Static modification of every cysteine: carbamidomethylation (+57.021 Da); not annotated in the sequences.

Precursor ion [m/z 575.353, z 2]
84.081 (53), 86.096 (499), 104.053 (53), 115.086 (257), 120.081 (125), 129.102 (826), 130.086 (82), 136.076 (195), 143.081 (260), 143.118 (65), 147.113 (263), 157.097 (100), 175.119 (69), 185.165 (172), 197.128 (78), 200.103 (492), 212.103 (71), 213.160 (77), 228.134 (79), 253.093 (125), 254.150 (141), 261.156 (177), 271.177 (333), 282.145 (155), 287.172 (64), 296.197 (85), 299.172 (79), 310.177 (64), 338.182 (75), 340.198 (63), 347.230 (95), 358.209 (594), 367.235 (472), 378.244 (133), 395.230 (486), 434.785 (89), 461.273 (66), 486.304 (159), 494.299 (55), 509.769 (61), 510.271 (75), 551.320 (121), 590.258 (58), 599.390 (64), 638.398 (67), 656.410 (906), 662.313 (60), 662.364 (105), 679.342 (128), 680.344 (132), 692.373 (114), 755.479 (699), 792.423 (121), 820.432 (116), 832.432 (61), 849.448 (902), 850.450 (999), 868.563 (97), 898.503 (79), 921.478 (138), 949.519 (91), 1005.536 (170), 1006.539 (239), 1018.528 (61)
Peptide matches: {"[Gln->pyro-Glu]-QAVIVGLKPNK": "99%"}
Modifications: cyclisation to pyroglutamate on the N-terminus; Chemical formula: C53H92N14O14; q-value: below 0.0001; Stretches of unproven order: Q1-V3
Identified fragments:
84.081	immonium K-NH3
86.096	immonium L/I
129.102	y1-H2O
130.086	y1-NH3
147.113	y1
254.150	a3
261.156	y2
282.145	b3
340.198	y3-H2O
358.209	y3
367.235	a4
378.244	y7^2
395.230	b4
434.785	y8^2
486.304	y4
494.299	b5
551.320	b6
599.390	y5
656.410	y6
755.479	y7
868.563	y8

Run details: Sampled organism(s): Prevotella intermedia ATCC 25611 = DSM 20706. Experimental condition: strain: ATCC 25611. Enzyme: trypsin. Recorded on Orbitrap Fusion Lumos.